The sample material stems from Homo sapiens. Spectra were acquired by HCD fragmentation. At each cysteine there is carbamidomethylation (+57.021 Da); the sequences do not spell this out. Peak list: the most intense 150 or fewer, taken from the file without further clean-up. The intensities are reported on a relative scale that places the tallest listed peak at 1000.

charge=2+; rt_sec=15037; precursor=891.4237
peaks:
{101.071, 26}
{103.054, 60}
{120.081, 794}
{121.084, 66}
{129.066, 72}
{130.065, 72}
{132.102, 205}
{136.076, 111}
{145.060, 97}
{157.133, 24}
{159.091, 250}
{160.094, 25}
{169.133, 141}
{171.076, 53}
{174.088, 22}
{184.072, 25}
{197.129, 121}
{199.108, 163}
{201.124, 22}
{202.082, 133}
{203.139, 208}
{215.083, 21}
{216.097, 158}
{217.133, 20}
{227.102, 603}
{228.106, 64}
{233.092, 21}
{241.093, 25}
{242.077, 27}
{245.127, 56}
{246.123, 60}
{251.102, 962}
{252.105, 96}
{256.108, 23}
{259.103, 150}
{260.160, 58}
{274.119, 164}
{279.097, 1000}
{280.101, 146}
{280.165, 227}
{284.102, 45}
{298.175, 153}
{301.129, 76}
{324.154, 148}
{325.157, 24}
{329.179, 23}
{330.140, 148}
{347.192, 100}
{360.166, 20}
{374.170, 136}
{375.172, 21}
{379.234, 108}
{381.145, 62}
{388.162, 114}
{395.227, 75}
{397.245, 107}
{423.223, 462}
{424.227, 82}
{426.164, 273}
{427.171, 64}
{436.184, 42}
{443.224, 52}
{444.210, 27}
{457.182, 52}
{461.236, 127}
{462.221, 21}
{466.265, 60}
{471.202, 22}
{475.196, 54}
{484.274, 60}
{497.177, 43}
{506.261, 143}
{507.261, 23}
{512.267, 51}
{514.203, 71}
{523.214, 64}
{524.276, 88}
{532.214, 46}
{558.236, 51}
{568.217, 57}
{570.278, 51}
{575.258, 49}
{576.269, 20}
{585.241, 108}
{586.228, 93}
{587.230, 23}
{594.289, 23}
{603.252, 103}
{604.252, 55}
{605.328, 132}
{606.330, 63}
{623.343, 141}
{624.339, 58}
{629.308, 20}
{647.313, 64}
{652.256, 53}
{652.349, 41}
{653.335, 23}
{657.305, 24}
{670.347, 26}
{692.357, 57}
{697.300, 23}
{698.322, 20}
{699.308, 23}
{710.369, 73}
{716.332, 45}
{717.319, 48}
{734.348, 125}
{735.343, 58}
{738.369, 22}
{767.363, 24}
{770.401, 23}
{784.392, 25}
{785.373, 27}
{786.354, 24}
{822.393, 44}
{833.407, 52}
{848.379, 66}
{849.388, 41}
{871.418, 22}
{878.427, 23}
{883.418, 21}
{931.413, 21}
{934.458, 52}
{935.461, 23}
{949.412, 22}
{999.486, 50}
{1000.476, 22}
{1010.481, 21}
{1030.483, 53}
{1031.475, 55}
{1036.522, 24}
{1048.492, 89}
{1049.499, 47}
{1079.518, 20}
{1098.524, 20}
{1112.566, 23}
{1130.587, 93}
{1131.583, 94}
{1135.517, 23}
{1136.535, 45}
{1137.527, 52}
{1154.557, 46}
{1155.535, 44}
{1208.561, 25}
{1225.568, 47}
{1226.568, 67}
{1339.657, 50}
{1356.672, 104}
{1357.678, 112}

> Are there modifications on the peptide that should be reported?
Negative.

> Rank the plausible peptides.
DYFPEPVTVSWNSGAL [0.99]

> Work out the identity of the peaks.
y1 132.102
y2 203.139
y3 260.160
y4 347.192
y5 461.236
y6 647.313
y7 734.348
y8 833.407
y9 934.458
y11 1130.587
y13 1356.672
b2 279.097
b3 426.164
b4 523.214
b5 652.256
b7 848.379
b8 949.412
b9 1048.492
b10 1135.517
y4-H2O 329.179
y5-H2O 443.224
y5-NH3 444.210
y6-H2O 629.308
y7-H2O 716.332
y7-NH3 717.319
y11-H2O 1112.566
y13-NH3 1339.657
b8-H2O 931.413
b9-H2O 1030.483
a2 251.102
int GA-CO 101.071
int GA 129.066
int SG 145.060
int PV-CO 169.133
int NS-CO 174.088
int NS-H2O 184.072
int PV 197.129
int PE-CO 199.108
int VT 201.124
int NS 202.082
int SGA 216.097
int FP-CO 217.133
int PE 227.102
int NSG-H2O 241.093
int FP 245.127
int SW-CO 246.123
int SW-H2O 256.108
int NSG 259.103
int SW 274.119
int PVT-H2O 280.165
int PVT 298.175
int WN 301.129
int PEP 324.154
int NSGA 330.140
int FPE 374.170
int SWN 388.162
int PVTV 397.245
int PEPV 423.223
int PVTVS 484.274
imm. F 120.081
imm. Y 136.076
imm. W 159.091
imm. F iso1 121.084
imm. W iso1 160.094
int PE iso1 228.106
a2 iso1 252.105
b2 iso1 280.101
int PEP iso1 325.157
int FPE iso1 375.172
int PEPV iso1 424.227
b3 iso1 427.171
b7 iso1 849.388
y9 iso1 935.461
b9 iso1 1049.499
y11 iso1 1131.583
y13 iso1 1357.678

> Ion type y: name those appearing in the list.
y1, y2, y3, y4, y5, y6, y7, y8, y9, y11 and y13.